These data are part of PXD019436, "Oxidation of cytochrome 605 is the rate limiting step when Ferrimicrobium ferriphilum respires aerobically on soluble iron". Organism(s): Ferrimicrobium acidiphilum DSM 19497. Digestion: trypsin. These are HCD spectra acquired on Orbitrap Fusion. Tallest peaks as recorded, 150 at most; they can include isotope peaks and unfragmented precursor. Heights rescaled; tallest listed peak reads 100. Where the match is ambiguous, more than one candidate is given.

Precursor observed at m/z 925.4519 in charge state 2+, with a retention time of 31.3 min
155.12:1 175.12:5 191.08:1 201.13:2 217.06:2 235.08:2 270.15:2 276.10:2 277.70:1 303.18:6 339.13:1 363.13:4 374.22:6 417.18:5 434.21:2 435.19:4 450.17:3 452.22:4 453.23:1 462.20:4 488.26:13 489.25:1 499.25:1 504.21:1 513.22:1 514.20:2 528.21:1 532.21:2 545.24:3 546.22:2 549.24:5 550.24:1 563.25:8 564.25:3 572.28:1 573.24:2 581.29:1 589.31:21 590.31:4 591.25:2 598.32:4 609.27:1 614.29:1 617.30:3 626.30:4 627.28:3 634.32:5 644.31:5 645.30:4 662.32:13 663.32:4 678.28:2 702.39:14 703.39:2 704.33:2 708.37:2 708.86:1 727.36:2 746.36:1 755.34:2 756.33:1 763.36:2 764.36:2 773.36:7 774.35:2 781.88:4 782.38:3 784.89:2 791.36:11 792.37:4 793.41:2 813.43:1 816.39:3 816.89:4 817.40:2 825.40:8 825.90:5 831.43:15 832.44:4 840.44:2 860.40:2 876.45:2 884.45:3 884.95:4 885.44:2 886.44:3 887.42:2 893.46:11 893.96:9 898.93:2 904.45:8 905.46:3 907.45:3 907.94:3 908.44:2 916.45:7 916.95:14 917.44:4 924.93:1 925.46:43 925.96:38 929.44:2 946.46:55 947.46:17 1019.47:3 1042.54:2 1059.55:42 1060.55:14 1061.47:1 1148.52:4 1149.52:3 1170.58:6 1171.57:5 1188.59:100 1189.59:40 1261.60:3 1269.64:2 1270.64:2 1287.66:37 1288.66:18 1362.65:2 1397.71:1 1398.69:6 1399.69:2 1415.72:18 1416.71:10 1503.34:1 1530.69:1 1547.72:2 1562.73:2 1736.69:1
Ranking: {"LSSM[+15.9949]QVEIDELTNAQR": 0.99}
PTMs: oxidation on M4
Molecular formula: C75H128N22O30S
Monoisotopic mass: 1848.8887 Da
Error: +0.3 ppm
Intensity explained: 90%
Protein match: Adenosylhomocysteinase (ahcY, A0A0D8FXT6)
Residues: 399-414
Organism: Ferrimicrobium acidiphilum
Neutral mass: 1848.889 Da
Order taken from the database: L1-S2
Annotation: y_1 175.12, b_2 201.13, internal SM[+15.9949]-H2O 217.06, internal SM[+15.9949] 235.08, b_3-H2O 270.15, internal M[+15.9949]Q 276.10, y_2 303.18, internal SM[+15.9949]Q 363.13, y_3 374.22, b_4-H2O 417.18, b_4 435.19, internal SSM[+15.9949]Q 450.17, internal SM[+15.9949]QV 462.20, y_4 488.26, b_5-CH4SO 499.25, internal M[+15.9949]QVE 504.21, b_5-H2O 545.24, b_5-NH3 546.22, b_5 563.25, y_5-NH3 572.28, y_5 589.31, y_5 iso1 590.31, b_6-CH4SO 598.32, a_6 634.32, b_6-H2O 644.31, b_6-NH3 645.30, b_6 662.32, b_6 iso1 663.32, y_6 702.39, y_6 iso1 703.39, y_12++ 708.37, y_12++ iso1 708.86, b_7-CH4SO 727.36, a_7 763.36, b_7-H2O 773.36, y_13++ 781.88, y_13++ iso1 782.38, b_7 791.36, b_7 iso1 792.37, y_7-H2O 813.43, y_14-H2O++ 816.39, y_14-NH3++ 816.89, y_14-NH3++ iso1 817.40, y_14++ 825.40, y_14++ iso1 825.90, y_7 831.43, y_7 iso1 832.44, b_8-CH4SO 840.44, y_15-NH3++ 860.40, a_8 876.45, b_8-H2O 886.44, b_8-NH3 887.42, precursor-CH4SO++ 893.46, precursor-CH4SO++ iso1 893.96, b_8 904.45, b_8 iso1 905.46, precursor-H2O++ 916.45, precursor-NH3++ 916.95, precursor-NH3++ iso1 917.44, precursor++ 925.46, precursor++ iso1 925.96, y_8-NH3 929.44, y_8 946.46, y_8 iso1 947.46, b_9 1019.47, y_9 1059.55, y_9 iso1 1060.55, b_10 1148.52, b_10 iso1 1149.52, y_10-H2O 1170.58, y_10-NH3 1171.57, y_10 1188.59, y_10 iso1 1189.59, b_11 1261.60, y_11-H2O 1269.64, y_11-H2O iso1 1270.64, y_11 1287.66, y_11 iso1 1288.66, b_12 1362.65, y_12-H2O 1397.71, y_12-NH3 1398.69, y_12-NH3 iso1 1399.69, y_12 1415.72, y_12 iso1 1416.71, b_14-NH3 1530.69, b_14 1547.72